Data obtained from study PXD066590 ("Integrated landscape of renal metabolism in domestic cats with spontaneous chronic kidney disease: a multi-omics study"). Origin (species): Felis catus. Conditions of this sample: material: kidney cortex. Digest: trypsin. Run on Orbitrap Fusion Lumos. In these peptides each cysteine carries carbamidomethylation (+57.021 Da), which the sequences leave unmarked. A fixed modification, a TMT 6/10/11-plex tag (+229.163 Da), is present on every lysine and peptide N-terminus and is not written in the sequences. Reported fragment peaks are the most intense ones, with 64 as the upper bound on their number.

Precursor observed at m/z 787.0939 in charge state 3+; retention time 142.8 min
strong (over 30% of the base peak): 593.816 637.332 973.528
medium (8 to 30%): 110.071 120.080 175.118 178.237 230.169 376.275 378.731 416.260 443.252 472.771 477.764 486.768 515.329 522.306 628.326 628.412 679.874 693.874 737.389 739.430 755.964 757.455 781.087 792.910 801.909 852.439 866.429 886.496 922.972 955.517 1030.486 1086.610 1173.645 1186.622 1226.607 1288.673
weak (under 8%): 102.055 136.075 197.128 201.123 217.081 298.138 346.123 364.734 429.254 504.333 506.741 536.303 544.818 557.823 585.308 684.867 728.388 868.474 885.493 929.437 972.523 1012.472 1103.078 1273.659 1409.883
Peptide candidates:
1. RQLEESVDSLSEELVQLR	firm
Monoisotopic mass: 2358.2594 Da
Error: +0.2 ppm
Backbone bonds with an ion: 13 of 17
Organism: Felis catus
Observed mass: 2358.260 Da
Ion assignments:
mz,ion
102.055,imm E
175.118,y1
201.123,internal SL
217.081,internal ES
230.169,cleaved tag
346.123,internal EES
378.731,b4^2+
416.260,y3
443.252,b5^2+
477.764,b6-18^2+
486.768,b6^2+
515.329,y4
536.303,b7^2+
593.816,b8^2+
628.326,b9-18^2+
628.412,y5
637.332,b9^2+
684.867,b10-18^2+
693.874,b10^2+
728.388,b11-18^2+
737.389,b11^2+
739.430,b4-17
757.455,y6
781.087,prec-18^3+
792.910,b12-18^2+
801.909,b12^2+
866.429,b13^2+
868.474,b5-17
885.493,b5
886.496,y7
922.972,b14^2+
972.523,b6
973.528,y8
1086.610,y9
1173.645,y10
1186.622,b8
1273.659,b9
1288.673,y11